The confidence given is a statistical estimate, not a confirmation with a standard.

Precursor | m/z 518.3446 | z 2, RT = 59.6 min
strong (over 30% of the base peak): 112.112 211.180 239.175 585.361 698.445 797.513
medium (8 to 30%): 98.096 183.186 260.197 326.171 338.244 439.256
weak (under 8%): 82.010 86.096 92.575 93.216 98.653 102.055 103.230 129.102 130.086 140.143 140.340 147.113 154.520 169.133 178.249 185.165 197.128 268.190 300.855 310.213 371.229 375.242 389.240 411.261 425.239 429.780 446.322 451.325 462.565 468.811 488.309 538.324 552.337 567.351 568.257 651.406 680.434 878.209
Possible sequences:
  [Delta:H(2)C(2)]-VLVIPVELK, likely, 75%
  none of these, unlikely, 25%
Annotation:
| m/z | ion |
|---|---|
| 147.113 | y1 |
| 260.197 | y2 |
| 389.240 | y3 |
| 488.309 | y4 |
| 585.361 | y5 |
| 698.445 | y6 |
| 797.513 | y7 |
| 239.175 | b2 |
| 338.244 | b3 |
| 451.325 | b4 |
| 129.102 | y1-18 |
| 130.086 | y1-17 |
| 371.229 | y3-18 |
| 567.351 | y5-18 |
| 680.434 | y6-18 |
| 98.096 | a1 |
| 211.180 | a2 |
| 169.133 | int. PV-28 |
| 197.128 | int. PV |
| 310.213 | int. VIP |
| 326.171 | int. PVE |
| 439.256 | int. IPVE |
| 86.096 | L/I immonium |
| 102.055 | E immonium |

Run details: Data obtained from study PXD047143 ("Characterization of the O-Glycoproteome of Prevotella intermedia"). The sample analysed here came from Prevotella intermedia ATCC 25611 = DSM 20706. The sample: strain: ATCC 25611. Protease used: trypsin. Instrument for these spectra: Orbitrap Fusion Lumos.